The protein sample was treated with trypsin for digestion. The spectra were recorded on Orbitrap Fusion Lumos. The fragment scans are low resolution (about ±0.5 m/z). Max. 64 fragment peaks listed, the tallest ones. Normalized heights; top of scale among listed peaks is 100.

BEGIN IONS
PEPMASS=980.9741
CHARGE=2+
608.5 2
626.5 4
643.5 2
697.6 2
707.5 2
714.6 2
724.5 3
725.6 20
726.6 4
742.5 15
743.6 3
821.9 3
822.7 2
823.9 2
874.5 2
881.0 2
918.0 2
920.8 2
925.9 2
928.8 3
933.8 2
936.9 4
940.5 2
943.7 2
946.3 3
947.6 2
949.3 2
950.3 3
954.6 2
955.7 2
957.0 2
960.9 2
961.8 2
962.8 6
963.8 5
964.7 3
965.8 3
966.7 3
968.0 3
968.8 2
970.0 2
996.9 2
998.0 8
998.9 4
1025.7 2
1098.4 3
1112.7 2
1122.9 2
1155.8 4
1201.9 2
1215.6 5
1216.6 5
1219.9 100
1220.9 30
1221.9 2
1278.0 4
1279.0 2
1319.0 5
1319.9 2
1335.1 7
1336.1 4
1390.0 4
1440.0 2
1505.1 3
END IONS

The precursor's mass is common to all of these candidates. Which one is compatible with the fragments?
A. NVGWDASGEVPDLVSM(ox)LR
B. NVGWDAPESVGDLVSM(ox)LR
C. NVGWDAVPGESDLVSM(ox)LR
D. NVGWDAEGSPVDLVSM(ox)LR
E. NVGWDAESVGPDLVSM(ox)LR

C, sequence NVGWDAVPGESDLVSM(ox)LR. b and y ions matched: 8 for A, 8 for B, 12 for C, 7 for D and 8 for E.

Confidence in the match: almost certain, 99%
Explained peaks:
  1219.9 y11
  1220.9 y11 13C
  725.6 b7-17
  742.5 b7
  1319.0 y12
  726.6 b7-17 13C
  1390.0 y13
  626.5 b6-17
  936.9 y8
  743.6 b7 13C
  724.5 b7-18
  1505.1 y14
  714.6 a7
  1440.0 b14
  1112.7 b11
  1319.9 y12 13C
  1122.9 y10
  643.5 b6
  1025.7 b10